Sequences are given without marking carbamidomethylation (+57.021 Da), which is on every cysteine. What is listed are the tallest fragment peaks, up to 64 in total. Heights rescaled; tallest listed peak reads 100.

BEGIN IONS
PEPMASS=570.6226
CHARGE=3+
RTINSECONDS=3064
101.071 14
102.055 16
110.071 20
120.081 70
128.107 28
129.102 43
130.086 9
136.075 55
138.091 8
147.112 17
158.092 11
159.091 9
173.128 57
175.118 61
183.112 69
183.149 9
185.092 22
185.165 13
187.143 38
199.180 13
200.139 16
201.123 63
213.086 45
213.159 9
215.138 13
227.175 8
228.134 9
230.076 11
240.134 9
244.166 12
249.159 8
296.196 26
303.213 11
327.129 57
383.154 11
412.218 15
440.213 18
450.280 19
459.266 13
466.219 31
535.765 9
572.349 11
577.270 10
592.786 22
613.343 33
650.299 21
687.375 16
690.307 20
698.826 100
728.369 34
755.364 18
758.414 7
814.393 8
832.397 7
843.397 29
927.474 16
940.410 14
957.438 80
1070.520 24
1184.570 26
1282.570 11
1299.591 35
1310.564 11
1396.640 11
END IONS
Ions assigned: 175.12 -> y(1); 303.21 -> y(2); 450.28 -> y(3); 613.34 -> y(4); 728.37 -> y(5); 843.40 -> y(6); 957.44 -> y(7); 1070.52 -> y(8); 535.77 -> y(8)++; 1184.57 -> y(9); 592.79 -> y(9)++; 1299.59 -> y(10); 650.30 -> y(10)++; 1396.64 -> y(11); 698.83 -> y(11)++; 466.22 -> y(11)+++; 755.36 -> y(12)++; 201.12 -> b(2); 158.09 -> y(1)-NH3; 940.41 -> y(7)-NH3; 1282.57 -> y(10)-NH3; 690.31 -> y(11)-NH3++; 183.11 -> b(2)-H2O; 296.20 -> b(3)-H2O; 173.13 -> a(2); 185.09 -> internal PD-CO; 187.14 -> internal TL-CO; 200.14 -> internal NL-CO; 213.09 -> internal PD; 215.14 -> internal TL; 228.13 -> internal NL; 230.08 -> internal DN; 327.13 -> internal PDN; 440.21 -> internal LPDN; 120.08 -> imm F; 136.08 -> imm Y
Proposed sequence: VTLPDNLNDDYFKR - 99%
Chemical formula: C76H116N20O25
Calculated monoisotopic mass: 1708.8420 Da
Precursor mass error: +2.3 ppm
Share of listed intensity explained: 76%
Backbone bonds with an ion: 12 of 13
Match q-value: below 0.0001
Protein match: Large ribosomal subunit protein eL6 (LOC116291922, A0A6P8HF32)
Neutral mass: 1708.846 Da
Order not shown by the fragments: V1-T2

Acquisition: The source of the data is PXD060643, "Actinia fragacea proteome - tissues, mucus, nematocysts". In terms of species, the sample is from Actinia fragacea. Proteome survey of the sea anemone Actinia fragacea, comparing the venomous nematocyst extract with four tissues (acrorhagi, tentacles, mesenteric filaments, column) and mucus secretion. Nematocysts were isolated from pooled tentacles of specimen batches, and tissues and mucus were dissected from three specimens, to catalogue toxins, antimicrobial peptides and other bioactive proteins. Digested with trypsin. The measurements were made on Q Exactive HF.